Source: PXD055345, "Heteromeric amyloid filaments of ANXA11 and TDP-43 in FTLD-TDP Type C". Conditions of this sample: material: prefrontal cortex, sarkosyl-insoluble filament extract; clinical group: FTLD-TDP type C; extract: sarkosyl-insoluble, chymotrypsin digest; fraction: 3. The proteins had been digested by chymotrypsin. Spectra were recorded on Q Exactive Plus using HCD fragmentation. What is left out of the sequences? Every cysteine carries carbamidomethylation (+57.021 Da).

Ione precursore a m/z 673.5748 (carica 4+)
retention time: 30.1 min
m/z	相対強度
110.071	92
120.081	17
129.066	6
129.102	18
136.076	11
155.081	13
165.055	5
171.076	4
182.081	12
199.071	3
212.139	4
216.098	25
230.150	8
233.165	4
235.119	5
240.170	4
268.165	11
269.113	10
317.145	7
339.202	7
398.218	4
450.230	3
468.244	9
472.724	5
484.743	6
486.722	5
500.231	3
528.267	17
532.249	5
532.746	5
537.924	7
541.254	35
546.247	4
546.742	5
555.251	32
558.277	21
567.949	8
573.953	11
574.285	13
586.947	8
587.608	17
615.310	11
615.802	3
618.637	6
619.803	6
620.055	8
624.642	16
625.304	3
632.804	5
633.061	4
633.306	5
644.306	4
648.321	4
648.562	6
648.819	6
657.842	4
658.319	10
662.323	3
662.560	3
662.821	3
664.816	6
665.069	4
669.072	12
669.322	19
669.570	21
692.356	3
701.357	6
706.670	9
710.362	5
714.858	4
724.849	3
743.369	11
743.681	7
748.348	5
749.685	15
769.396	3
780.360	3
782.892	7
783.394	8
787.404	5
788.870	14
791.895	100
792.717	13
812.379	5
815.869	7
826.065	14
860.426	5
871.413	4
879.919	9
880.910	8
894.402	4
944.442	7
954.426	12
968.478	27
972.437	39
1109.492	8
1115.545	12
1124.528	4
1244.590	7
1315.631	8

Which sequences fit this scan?
TNTKESSSHHPGIAEFPSRGKSSSY
ID confidence: 0.99
Not ruled out: -

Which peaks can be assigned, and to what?
m/z 182.081: y1
m/z 269.113: y2
m/z 968.478: y9
m/z 484.743: y9++
m/z 1115.545: y10
m/z 558.277: y10++
m/z 1244.590: y11
m/z 1315.631: y12
m/z 658.319: y12++
m/z 714.858: y13++
m/z 743.369: y14++
m/z 791.895: y15++
m/z 528.267: y15+++
m/z 860.426: y16++
m/z 573.953: y16+++
m/z 706.670: y20+++
m/z 749.685: y21+++
m/z 826.065: y23+++
m/z 619.803: y23++++
m/z 216.098: b2
m/z 317.145: b3
m/z 574.285: b5
m/z 748.348: b7
m/z 972.437: b9
m/z 486.722: b9++
m/z 1109.492: b10
m/z 555.251: b10++
m/z 788.870: b15++
m/z 782.892: y15-H2O++
m/z 199.071: b2-NH3
m/z 954.426: b9-H2O
m/z 546.247: b10-H2O++
m/z 546.742: b10-NH3++
m/z 780.360: b15-NH3++
m/z 944.442: a9
m/z 669.072: precursor-H2O++++
m/z 669.322: precursor-NH3++++
m/z 155.081: PG internal
m/z 212.139: TK-H2O internal
m/z 230.150: TK internal
m/z 235.119: HP internal
m/z 268.165: PGI internal
m/z 339.202: PGIA internal
m/z 468.244: PGIAE internal
m/z 615.310: PGIAEF internal
m/z 110.071: imm H
m/z 120.081: imm F
m/z 136.076: imm Y
m/z 620.055: y23++++ isotope
m/z 669.570: precursor-NH3++++ isotope
m/z 783.394: y15-H2O++ isotope